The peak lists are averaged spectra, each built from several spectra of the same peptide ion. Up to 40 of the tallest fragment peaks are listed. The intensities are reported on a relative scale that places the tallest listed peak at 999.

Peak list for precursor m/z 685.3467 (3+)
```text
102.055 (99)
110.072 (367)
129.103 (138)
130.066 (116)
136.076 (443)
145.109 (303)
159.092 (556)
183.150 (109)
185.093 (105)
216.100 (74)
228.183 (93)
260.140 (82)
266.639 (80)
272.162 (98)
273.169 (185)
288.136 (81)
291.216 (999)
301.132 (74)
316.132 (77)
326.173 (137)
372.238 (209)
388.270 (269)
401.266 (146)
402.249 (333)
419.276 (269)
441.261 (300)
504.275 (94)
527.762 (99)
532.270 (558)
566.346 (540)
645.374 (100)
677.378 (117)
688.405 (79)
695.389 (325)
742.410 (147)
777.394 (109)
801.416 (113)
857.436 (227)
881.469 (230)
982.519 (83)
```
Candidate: (itraq4)-QVC(cam)PLDNTTWEFQK(itraq4)
Estimated confidence: 99%
Modifications: an iTRAQ 4-plex tag on the N-terminus, carbamidomethylation on C3 and an iTRAQ 4-plex tag on K14
Formula: C86[13C]6H140N22[15N]2O27S
Monoisotopic mass: 2053.0182 Da
Bond coverage: 11 of 13
Order taken from the database: P4-L5, N7-T8
Fragment assignments: 291.216 (y1); 419.276 (y2); 566.346 (y3); 695.389 (y4); 881.469 (y5); 982.519 (y6); 273.169 (b1); 372.238 (b2); 532.270 (b3); 742.410 (b5); 857.436 (b6); 401.266 (y2-H2O); 402.249 (y2-NH3); 677.378 (y4-H2O); 504.275 (a3); 216.100 (internal NT); 260.140 (internal TW-CO); 288.136 (internal TW); 316.132 (internal WE); 326.173 (internal PLD); 102.055 (imm. E); 159.092 (imm. W); 145.109 (intact tag)

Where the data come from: Species of origin: Plasmodium falciparum. Spectra were acquired by HCD fragmentation.